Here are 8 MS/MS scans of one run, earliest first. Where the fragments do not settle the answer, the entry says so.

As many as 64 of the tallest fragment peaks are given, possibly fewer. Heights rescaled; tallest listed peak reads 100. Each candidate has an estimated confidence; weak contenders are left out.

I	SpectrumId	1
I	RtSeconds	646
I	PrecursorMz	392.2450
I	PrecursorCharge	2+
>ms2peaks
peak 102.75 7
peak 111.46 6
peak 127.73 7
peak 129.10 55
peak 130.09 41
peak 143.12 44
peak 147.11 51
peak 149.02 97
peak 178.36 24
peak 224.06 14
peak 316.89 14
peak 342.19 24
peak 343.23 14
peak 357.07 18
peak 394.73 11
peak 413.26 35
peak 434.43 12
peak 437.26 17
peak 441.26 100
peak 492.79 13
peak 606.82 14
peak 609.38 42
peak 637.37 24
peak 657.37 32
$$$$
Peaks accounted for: 129.10 -> y1-H2O, 130.09 -> y1-NH3, 147.11 -> y1, 342.19 -> b3, 343.23 -> y3, 413.26 -> a4, 441.26 -> b4, 609.38 -> a6, 637.37 -> b6
Best hit: RGQVPVK
Match probability: 0.45
Lower-ranked matches: none of these (0.55)

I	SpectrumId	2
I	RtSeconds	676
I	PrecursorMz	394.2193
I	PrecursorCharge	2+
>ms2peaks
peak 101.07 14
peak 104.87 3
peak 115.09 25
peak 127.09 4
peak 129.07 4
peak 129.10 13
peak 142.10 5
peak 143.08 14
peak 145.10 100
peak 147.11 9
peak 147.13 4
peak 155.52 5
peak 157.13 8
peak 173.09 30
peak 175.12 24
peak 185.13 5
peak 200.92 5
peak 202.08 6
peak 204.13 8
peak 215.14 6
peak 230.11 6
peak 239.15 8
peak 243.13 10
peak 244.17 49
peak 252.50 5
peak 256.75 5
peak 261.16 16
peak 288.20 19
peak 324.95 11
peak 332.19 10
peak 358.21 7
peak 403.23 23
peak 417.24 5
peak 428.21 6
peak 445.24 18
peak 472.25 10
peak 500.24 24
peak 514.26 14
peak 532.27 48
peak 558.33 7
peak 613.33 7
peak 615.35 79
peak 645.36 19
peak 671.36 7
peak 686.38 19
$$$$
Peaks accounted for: 101.07 -> int AG-CO, 129.07 -> int AG, 129.10 -> y1-H2O, 145.10 -> a2, 147.11 -> y1, 173.09 -> b2, 202.08 -> int SN, 230.11 -> b3, 244.17 -> y2, 358.21 -> y3, 428.21 -> y4-NH3, 445.24 -> y4, 558.33 -> y5, 615.35 -> y6, 686.38 -> y7
Best hit: TAGISNPK
Match probability: 0.99
Modifications: none; Chemical formula: C33H58N10O12; Source protein: Serine/threonine kinase YeaG (VC_1872, Q9KQX5); Protein's organism: Vibrio cholerae

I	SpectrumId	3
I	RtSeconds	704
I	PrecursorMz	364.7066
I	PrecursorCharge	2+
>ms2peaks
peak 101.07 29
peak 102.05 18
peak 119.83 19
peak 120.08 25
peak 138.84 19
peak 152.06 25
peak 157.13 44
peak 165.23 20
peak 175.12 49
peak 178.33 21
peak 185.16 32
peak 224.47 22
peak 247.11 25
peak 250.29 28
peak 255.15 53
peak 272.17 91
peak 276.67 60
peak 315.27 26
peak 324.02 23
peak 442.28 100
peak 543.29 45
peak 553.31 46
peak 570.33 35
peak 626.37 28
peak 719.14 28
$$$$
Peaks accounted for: 101.07 -> imm. Q, 175.12 -> y1, 255.15 -> y2-NH3, 272.17 -> y2, 442.28 -> y4, 553.31 -> y5-NH3, 570.33 -> y5
Best hit: ASQGIPR
Match probability: 0.90
Modifications: none; Chemical formula: C30H53N11O10; Source protein: MSHA biogenesis protein MshM (VC_0403, H9L4Q2); Protein's organism: Vibrio cholerae

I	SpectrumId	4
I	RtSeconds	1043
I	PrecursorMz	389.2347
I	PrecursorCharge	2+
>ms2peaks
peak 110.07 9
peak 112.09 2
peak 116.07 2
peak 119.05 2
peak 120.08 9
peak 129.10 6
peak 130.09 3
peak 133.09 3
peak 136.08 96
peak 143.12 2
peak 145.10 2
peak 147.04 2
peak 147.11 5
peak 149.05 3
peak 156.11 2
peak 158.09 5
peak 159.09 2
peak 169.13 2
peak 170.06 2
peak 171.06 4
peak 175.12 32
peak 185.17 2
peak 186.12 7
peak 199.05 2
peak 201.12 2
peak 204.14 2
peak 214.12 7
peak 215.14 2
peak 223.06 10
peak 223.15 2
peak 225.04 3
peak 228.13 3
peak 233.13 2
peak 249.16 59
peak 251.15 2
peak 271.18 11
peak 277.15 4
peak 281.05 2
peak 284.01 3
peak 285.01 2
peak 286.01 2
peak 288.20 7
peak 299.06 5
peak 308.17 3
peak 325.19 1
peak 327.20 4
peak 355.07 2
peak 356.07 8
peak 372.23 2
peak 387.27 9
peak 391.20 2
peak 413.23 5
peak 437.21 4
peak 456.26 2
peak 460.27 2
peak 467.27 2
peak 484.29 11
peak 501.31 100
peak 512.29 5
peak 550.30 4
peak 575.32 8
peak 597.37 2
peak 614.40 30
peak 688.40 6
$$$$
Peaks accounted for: none made
Best hit: unassigned

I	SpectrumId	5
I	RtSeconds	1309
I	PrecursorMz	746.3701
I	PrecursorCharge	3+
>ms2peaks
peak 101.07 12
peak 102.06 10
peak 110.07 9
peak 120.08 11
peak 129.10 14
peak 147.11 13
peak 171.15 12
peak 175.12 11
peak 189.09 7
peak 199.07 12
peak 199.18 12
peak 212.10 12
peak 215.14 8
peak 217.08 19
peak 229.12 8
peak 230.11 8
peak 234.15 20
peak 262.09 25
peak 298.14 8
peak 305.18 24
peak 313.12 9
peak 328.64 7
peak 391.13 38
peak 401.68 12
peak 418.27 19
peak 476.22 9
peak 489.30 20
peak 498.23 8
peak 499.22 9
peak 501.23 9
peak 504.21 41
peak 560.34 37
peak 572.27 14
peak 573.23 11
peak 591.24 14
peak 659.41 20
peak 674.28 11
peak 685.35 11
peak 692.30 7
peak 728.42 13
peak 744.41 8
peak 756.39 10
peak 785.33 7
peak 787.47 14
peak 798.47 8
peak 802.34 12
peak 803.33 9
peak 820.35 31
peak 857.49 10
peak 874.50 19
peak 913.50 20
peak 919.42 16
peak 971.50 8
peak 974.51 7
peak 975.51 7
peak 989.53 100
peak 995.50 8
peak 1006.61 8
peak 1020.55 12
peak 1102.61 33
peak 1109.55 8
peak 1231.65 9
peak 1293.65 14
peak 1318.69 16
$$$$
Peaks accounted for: none made
Best hit: not identified

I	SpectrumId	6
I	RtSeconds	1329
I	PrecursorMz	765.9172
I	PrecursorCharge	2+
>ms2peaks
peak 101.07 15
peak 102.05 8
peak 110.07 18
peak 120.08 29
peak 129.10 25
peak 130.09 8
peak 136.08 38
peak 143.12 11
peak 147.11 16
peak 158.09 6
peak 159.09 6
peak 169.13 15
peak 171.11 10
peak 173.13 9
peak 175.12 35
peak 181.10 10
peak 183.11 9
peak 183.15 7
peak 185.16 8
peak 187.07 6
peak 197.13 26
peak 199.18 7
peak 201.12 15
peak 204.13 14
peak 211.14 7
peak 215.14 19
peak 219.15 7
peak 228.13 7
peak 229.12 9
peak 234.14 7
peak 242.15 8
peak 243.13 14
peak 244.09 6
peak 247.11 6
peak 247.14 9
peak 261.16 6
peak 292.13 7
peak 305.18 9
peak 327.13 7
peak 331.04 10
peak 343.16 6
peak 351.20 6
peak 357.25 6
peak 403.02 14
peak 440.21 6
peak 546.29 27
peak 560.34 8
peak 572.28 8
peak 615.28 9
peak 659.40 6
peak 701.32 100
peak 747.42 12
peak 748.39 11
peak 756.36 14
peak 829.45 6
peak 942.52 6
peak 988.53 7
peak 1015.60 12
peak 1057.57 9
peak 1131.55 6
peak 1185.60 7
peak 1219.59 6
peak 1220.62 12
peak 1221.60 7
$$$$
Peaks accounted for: 101.07 -> imm. Q, 120.08 -> imm. F, 158.09 -> y1-NH3, 175.12 -> y1, 219.15 -> a2, 247.14 -> b2, 351.20 -> y6++, 829.45 -> y7, 1057.57 -> y9
Best hit: FVVQDIQIDGLQR
Match probability: 0.85
Lower-ranked matches: none of these (0.15)
Modifications: none; Chemical formula: C68H111N19O21; Source protein: Outer membrane protein assembly factor BamA (bamA, Q9KPW0); Protein's organism: Vibrio cholerae

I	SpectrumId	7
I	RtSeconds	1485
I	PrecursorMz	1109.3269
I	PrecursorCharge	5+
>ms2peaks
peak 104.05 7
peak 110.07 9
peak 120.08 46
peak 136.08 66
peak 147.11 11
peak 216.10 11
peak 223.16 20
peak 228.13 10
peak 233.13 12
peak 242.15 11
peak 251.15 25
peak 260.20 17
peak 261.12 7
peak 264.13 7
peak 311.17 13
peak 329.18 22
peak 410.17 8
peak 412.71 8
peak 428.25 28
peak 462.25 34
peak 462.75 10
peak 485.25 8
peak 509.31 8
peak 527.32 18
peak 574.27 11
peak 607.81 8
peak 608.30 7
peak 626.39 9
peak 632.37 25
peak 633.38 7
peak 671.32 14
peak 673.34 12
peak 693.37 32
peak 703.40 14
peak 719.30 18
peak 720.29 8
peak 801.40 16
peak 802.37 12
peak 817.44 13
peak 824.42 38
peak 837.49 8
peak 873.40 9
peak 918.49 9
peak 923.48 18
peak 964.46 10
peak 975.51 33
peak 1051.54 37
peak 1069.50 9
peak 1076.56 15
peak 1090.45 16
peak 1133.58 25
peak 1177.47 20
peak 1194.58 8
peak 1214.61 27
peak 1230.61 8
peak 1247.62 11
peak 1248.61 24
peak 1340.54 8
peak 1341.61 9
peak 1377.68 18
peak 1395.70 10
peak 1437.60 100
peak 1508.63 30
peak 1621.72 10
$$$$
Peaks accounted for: none made
Best hit: no peptide assigned
Seems to contain ions of: NTIVVVASASESAALQYLAPYSGC[Carbamidomethyl]AMGEYFR (3+), giving 216.10 -> b2, 329.18 -> b3, 428.25 -> b4, 485.25 -> y3, 527.32 -> b5, 626.39 -> b6, 671.32 -> y5, 1090.45 -> y9, 1340.54 -> y11, 1437.60 -> y12, 1508.63 -> y13, 1621.72 -> y14

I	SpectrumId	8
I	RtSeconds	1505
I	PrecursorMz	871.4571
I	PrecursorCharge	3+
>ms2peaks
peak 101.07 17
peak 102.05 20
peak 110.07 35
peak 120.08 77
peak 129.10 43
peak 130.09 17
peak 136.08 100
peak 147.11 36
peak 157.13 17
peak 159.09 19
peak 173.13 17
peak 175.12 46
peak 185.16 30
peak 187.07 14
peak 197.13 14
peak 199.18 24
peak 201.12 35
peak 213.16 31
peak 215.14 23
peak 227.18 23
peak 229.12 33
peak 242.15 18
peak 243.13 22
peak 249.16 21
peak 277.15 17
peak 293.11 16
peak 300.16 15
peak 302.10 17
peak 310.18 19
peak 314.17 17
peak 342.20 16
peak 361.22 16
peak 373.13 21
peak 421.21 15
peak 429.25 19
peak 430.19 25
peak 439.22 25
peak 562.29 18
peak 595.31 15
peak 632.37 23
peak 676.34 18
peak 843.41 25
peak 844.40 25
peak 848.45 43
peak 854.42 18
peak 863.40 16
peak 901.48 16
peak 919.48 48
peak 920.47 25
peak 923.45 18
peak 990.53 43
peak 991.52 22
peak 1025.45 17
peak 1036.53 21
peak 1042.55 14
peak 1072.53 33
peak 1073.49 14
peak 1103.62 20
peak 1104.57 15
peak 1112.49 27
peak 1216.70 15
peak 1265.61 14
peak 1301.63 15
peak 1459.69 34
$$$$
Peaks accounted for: 102.05 -> imm. E, 120.08 -> imm. F, 136.08 -> imm. Y, 175.12 -> y1, 185.16 -> a2, 213.16 -> b2, 361.22 -> y3, 632.37 -> y6, 848.45 -> y8, 901.48 -> y9-H2O, 919.48 -> y9, 990.53 -> y10, 1103.62 -> y11, 1216.70 -> y12
Best hit: LVFDASIYDSEGVLLAASESALSVR
Match probability: 0.90
Modifications: none; Chemical formula: C116H186N28O40; Source protein: Smp protein, putative (VC_2346, Q9KPM1); Protein's organism: Vibrio cholerae

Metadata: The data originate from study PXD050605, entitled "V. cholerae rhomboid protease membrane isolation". Source organism: Vibrio cholerae O1 biovar El Tor str. N16961. Experimental condition: strain: N16961; material: membrane fraction; fraction: gel band 10. Digestion of the proteins employed trypsin. The instrument used was Orbitrap Fusion Lumos.